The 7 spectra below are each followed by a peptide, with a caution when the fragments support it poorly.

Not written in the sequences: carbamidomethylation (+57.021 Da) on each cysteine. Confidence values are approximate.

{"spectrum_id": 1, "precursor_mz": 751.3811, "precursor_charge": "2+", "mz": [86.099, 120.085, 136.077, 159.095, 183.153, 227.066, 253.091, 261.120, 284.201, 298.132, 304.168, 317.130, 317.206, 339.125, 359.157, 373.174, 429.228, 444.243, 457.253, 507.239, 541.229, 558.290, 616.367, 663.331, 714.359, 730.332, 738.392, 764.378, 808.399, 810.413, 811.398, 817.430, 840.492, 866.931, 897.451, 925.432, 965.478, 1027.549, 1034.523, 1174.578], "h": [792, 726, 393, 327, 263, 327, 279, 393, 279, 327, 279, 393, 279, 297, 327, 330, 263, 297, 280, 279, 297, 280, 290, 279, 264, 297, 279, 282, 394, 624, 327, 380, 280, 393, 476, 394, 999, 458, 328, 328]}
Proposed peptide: DKEGAALREDLER, probability 0.25; or something unlisted, probability 0.75
Observed mass: 1500.748 Da
Peak assignments: 86.099 Imm-L/I; 373.174 b3; 817.430 y6

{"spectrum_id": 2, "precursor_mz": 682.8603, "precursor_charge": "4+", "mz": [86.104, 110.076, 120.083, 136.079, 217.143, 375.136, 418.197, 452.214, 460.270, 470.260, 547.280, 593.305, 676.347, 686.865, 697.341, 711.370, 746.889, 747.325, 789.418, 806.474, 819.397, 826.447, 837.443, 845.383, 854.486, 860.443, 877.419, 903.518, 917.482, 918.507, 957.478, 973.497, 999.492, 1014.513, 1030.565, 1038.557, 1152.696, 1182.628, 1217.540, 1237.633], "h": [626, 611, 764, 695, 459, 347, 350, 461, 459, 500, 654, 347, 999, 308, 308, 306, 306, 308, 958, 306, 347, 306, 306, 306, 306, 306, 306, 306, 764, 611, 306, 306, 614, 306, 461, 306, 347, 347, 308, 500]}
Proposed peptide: no peptide assigned
Observed mass: 2727.412 Da

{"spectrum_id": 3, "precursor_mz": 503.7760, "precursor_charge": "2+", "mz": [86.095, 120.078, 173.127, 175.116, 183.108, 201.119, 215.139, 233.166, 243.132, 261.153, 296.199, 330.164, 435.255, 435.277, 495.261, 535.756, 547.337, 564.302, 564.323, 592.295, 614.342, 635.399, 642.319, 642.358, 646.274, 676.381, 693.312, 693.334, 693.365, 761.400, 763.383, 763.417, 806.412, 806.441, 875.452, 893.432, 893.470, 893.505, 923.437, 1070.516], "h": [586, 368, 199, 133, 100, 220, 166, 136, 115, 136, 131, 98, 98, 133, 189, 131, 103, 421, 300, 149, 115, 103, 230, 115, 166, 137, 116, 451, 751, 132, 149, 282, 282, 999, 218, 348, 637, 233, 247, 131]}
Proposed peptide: LSLEEFIR, probability 0.95
Mods: none
Monoisotopic mass: 1005.5495 Da
Observed mass: 1005.537 Da
Order not fixed by the main ion series: F6-I7
Peak assignments: 86.095 Imm-L/I; 120.078 Imm-F; 173.127 a2; 175.116 y1; 296.199 b3-H2O; 435.277 y3; 495.261 parent-NH3²⁺; 564.323 y4; 693.365 y5; 806.441 y6; 875.452 y7-H2O; 893.470 y7

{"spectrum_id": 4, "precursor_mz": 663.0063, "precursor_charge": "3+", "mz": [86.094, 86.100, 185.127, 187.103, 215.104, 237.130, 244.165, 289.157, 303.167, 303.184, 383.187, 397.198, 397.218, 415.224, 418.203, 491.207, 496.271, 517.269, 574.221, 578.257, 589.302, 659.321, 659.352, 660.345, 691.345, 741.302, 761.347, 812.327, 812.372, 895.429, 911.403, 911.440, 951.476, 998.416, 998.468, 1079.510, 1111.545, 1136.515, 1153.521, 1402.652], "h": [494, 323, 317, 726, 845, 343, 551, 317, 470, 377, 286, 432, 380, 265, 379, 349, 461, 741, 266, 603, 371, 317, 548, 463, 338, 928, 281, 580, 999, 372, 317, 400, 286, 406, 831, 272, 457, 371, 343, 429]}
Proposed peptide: unknown
Observed mass: 1985.997 Da

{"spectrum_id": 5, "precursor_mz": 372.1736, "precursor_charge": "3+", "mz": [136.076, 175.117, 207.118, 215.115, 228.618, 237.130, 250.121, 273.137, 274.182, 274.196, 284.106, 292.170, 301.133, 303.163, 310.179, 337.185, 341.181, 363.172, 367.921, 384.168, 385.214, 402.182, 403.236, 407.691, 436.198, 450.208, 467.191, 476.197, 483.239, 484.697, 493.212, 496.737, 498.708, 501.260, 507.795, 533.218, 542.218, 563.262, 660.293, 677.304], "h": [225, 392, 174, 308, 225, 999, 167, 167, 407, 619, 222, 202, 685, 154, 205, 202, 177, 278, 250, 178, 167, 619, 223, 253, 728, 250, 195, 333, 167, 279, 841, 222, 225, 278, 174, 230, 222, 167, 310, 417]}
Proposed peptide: unidentified
Observed mass: 1113.499 Da

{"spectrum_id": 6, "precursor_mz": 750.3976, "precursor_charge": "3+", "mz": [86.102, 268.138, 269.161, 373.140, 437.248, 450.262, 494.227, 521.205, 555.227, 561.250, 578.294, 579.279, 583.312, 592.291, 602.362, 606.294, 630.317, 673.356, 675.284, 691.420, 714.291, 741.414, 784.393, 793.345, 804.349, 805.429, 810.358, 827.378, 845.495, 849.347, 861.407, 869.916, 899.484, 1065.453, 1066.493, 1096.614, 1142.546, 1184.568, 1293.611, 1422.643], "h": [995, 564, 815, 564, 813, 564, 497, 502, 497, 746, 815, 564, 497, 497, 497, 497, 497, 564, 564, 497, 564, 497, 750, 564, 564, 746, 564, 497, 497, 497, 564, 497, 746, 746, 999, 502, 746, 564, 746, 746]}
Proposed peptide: no peptide assigned
Observed mass: 2248.171 Da

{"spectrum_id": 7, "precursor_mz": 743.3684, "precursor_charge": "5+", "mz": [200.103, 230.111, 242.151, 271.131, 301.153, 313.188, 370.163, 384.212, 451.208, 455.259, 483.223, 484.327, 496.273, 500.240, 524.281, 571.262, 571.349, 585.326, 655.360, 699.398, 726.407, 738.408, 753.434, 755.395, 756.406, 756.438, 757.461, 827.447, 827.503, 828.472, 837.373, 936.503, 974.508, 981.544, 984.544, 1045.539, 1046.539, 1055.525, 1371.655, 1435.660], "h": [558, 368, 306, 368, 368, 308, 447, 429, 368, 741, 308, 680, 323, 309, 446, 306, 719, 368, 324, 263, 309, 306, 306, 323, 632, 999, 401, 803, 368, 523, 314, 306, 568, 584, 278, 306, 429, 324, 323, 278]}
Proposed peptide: AQAALQAVNSVQSGNLALAASAAAVDAGM[Oxidation]AM[Oxidation]AGQSPVLR, probability 0.60; or something unlisted, probability 0.40
Observed mass: 3711.806 Da
Peak assignments: 200.103 b2; 242.151 int(AAV); 313.188 int(ALQ); 455.259 b5; 484.327 y4; 571.349 y5; 753.434 b8; 756.438 y7; 936.503 b10-H2O; 974.508 y9; 981.544 y10-CH4SO; 1045.539 y10; 1371.655 y29-NH3²⁺; 1435.660 y14

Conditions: The sample material stems from Homo sapiens. The proteins had been digested by trypsin. Analysis was carried out on TripleTOF 5600.